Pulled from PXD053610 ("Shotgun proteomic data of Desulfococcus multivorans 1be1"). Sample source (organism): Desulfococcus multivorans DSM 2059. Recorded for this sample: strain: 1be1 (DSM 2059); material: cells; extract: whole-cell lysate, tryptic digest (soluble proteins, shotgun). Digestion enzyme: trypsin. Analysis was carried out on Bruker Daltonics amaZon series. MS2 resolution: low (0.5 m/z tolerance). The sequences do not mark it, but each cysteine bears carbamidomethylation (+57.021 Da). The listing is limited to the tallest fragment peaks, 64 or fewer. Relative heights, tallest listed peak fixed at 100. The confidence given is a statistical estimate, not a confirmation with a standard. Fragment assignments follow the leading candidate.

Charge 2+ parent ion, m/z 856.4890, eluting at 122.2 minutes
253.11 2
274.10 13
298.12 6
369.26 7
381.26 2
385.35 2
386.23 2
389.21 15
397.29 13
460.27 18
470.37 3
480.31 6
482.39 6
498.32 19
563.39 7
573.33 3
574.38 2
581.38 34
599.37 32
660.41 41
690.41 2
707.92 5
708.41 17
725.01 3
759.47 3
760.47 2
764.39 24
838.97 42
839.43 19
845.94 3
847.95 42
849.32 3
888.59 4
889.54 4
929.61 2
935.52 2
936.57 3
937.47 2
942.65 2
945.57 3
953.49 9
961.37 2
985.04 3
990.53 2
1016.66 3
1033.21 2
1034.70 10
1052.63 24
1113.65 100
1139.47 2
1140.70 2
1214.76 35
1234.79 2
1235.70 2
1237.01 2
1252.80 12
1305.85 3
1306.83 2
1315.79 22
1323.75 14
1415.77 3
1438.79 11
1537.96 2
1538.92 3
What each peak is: 274.10 y2 | 389.21 y3 | 460.27 y4 | 573.33 y5 | 660.41 y6 | 759.47 y7 | 888.59 y8 | 1016.66 y9 | 1113.65 y10 | 1214.76 y11 | 1315.79 y12 | 707.92 y13(2+) | 764.39 y14(2+) | 298.12 b3 | 397.29 b4 | 498.32 b5 | 599.37 b6 | 953.49 b9 | 1052.63 b10 | 1252.80 b12 | 1323.75 b13 | 1438.79 b14 | 1537.96 b15 | 480.31 b5-18 | 581.38 b6-18 | 935.52 b9-18 | 936.57 b9-17 | 1034.70 b10-18 | 1234.79 b12-18 | 1305.85 b13-18 | 369.26 a4 | 470.37 a5 | 847.95 prec-18(2+) | 760.47 y7 M+1 | 937.47 b9-17 M+1
Ranking: {"AIIVTTPQEVSLADVR": 0.99}
Modified residues: none; Calculated mass: 1710.9516 Da; Organism: Desulfococcus multivorans